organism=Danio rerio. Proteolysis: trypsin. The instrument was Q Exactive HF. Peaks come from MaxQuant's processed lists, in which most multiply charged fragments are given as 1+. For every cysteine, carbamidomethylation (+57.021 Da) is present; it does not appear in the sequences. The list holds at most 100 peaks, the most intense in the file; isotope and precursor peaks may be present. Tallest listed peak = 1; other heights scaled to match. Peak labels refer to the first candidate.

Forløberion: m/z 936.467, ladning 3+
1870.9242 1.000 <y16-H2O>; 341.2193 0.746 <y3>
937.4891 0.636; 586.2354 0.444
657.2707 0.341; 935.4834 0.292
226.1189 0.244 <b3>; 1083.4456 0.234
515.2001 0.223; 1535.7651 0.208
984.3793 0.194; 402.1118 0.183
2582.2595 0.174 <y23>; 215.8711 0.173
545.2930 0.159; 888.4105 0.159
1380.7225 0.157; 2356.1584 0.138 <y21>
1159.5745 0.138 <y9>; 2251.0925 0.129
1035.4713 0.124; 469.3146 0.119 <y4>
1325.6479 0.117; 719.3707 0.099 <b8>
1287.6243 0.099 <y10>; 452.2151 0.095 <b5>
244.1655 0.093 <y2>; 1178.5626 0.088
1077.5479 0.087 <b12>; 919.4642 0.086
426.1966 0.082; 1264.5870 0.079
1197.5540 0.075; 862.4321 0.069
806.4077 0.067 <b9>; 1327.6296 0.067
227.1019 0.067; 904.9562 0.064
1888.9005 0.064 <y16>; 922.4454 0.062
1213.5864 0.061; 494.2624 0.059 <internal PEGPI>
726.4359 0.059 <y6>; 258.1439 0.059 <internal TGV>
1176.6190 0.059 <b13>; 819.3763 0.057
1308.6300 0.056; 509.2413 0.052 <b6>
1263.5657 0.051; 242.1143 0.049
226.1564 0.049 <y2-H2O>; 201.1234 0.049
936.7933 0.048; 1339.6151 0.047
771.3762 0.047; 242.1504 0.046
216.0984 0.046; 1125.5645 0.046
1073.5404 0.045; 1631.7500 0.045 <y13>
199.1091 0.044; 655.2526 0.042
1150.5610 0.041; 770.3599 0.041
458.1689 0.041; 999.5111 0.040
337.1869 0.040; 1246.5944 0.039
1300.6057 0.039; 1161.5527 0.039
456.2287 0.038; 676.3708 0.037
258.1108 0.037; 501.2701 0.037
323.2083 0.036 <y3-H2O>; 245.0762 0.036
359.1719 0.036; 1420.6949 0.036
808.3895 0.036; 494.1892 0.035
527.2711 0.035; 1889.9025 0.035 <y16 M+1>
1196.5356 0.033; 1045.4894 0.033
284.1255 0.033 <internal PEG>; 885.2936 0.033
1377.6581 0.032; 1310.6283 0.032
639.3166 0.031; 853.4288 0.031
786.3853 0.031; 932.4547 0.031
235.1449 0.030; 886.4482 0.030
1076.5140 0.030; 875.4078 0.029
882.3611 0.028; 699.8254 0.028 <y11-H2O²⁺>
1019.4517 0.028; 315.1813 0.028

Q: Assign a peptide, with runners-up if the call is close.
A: PGAPEGPISITGVTNEQCCLAWKPPK
Confidence: confident, 99%
Competing matches: none